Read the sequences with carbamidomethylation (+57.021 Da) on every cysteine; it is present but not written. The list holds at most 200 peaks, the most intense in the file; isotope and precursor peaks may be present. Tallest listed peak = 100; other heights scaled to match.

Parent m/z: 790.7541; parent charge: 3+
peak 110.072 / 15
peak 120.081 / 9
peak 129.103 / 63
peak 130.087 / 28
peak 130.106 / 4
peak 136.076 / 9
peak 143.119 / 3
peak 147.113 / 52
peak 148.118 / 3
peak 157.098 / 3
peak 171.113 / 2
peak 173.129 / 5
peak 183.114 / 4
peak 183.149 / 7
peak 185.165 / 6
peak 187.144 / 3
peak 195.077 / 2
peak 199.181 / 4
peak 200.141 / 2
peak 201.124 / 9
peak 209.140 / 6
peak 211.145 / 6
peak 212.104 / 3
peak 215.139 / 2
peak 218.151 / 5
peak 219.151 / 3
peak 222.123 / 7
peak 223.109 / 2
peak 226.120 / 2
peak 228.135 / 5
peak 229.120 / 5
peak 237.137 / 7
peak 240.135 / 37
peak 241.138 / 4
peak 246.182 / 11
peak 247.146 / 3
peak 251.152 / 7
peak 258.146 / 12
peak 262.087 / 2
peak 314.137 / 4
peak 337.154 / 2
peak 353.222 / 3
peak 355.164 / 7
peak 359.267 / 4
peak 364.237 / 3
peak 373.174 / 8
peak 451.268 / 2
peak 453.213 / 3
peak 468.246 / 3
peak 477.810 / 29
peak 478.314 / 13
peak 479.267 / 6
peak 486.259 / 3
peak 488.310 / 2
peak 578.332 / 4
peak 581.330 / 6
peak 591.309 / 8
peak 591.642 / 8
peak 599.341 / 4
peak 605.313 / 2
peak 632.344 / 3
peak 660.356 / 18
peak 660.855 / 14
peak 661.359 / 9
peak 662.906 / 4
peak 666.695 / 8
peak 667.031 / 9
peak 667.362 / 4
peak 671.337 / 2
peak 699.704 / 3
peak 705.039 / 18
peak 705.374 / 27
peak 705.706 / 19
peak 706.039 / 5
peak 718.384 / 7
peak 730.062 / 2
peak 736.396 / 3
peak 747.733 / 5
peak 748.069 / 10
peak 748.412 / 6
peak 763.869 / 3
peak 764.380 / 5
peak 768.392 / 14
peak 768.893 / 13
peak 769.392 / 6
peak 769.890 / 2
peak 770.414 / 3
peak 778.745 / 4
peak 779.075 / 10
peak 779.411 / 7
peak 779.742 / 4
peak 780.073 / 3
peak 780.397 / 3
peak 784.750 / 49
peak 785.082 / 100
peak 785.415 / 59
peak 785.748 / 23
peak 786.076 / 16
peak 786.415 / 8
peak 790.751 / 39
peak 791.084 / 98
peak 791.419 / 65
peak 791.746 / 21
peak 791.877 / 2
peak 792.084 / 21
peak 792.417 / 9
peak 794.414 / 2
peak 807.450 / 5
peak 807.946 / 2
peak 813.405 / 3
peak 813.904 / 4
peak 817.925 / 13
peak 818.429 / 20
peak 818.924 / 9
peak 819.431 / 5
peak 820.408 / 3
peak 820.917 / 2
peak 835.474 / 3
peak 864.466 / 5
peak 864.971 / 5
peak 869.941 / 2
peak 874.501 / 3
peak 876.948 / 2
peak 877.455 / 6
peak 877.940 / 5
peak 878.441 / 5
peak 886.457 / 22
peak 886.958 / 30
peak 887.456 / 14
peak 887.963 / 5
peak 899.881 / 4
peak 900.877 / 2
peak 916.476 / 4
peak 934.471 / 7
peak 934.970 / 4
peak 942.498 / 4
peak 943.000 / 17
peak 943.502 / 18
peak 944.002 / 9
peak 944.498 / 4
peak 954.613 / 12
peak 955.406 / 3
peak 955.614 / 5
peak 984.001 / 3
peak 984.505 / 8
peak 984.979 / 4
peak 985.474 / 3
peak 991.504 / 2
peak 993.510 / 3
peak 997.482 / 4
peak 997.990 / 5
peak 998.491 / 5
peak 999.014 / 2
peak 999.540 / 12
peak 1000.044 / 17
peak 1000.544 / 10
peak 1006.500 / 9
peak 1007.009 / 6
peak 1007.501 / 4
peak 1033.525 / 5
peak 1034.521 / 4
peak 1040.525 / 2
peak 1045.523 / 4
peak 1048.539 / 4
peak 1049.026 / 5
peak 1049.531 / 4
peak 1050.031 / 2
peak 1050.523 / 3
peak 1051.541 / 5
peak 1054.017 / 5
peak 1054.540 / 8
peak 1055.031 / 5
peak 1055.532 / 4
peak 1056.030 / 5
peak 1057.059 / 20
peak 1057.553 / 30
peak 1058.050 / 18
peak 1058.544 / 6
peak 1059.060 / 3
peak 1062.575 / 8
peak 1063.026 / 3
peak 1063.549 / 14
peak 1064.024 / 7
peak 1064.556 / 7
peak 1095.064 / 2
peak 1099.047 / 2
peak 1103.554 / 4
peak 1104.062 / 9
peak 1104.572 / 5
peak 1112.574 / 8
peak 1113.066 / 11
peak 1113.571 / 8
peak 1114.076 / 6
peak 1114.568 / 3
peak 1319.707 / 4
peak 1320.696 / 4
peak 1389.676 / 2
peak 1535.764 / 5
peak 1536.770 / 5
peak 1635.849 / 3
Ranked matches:
- EKN(+0.98)LLHVTDTGVGMTREELVK - very high
PTMs: deamidation on N3
Intensity explained: 75%
Species: Homo sapiens
Observed mass: 2369.240 Da
Ions assigned: imm. H = 110.072, y1-H2O = 129.103, y1-NH3 = 130.087, y1-H2O isotope = 130.106, y1 = 147.113, y1 isotope = 148.118, internal GV = 157.098, internal VT-CO = 173.129, internal VT-H2O = 183.114, internal VT = 201.124, internal HV-CO = 209.140, internal N(+0.98)L = 229.120, internal HV = 237.137, b2-H2O = 240.135, b2-H2O isotope = 241.138, y2 = 246.182, internal LH = 251.152, b2 = 258.146, b3-H2O = 355.164, y3 = 359.267, internal LLH = 364.237, b3 = 373.174, internal LHVT = 451.268, internal HVTD = 453.213, b4-H2O = 468.246, b4 = 486.259, y4 = 488.310, b5-H2O = 581.330, b5 = 599.341, b11(2+) = 605.313, y12(2+) = 660.356, y12(2+) isotope = 660.855, y12(2+) 2nd isotope = 661.359, y18(3+) = 666.695, y18(3+) isotope = 667.031, y18(3+) 2nd isotope = 667.362, y19(3+) = 705.039, y19(3+) isotope = 705.374, y19(3+) 2nd isotope = 705.706, y19(3+) 3rd isotope = 706.039, b6-H2O = 718.384, b6 = 736.396, y20(3+) = 747.733, y20(3+) isotope = 748.069, y14(2+) = 768.392, y14(2+) isotope = 768.893, y14(2+) 2nd isotope = 769.392, y14(2+) 3rd isotope = 769.890, p-H2O(3+) = 784.750, p-NH3(3+) = 785.082, p-NH3(3+) isotope = 785.415, p-NH3(3+) 2nd isotope = 785.748, p-NH3(3+) 3rd isotope = 786.076, p(3+) = 790.751, p(3+) isotope = 791.084, p(3+) 2nd isotope = 791.419, y15(2+) = 817.925, y15(2+) isotope = 818.429, y15(2+) 2nd isotope = 818.924, y15(2+) 3rd isotope = 819.431, b7 = 835.474, y7 = 874.501, b16(2+) = 877.455, y16-NH3(2+) = 877.940, y16-NH3(2+) isotope = 878.441, y16(2+) = 886.457, y16(2+) isotope = 886.958, y16(2+) 2nd isotope = 887.456, y16(2+) 3rd isotope = 887.963, y17(2+) = 943.000, y17(2+) isotope = 943.502, y17(2+) 2nd isotope = 944.002, y17(2+) 3rd isotope = 944.498, b18-H2O(2+) = 997.482, b18-H2O(2+) isotope = 997.990, b18-H2O(2+) 2nd isotope = 998.491, y18(2+) = 999.540, y18(2+) isotope = 1000.044, y18(2+) 2nd isotope = 1000.544, b18(2+) = 1006.500, b18(2+) isotope = 1007.009, b9-H2O = 1033.525, b9-H2O isotope = 1034.521, y19-NH3(2+) = 1048.539, b9 = 1051.541, b19-H2O(2+) = 1054.017, b19-NH3(2+) = 1054.540, y19(2+) = 1057.059, y19(2+) isotope = 1057.553, y19(2+) 2nd isotope = 1058.050, y19(2+) 3rd isotope = 1058.544, y9 = 1062.575, b19(2+) = 1063.026, b20-H2O(2+) = 1103.554, b20-NH3(2+) = 1104.062, b20-NH3(2+) isotope = 1104.572, b20(2+) = 1112.574, b20(2+) isotope = 1113.066, b20(2+) 2nd isotope = 1113.571, b20(2+) 3rd isotope = 1114.076, y12 = 1319.707, y14 = 1535.764, y14 isotope = 1536.770

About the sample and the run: The sample was sourced from Homo sapiens. The sample was digested using trypsin. Fragmentation technique: HCD.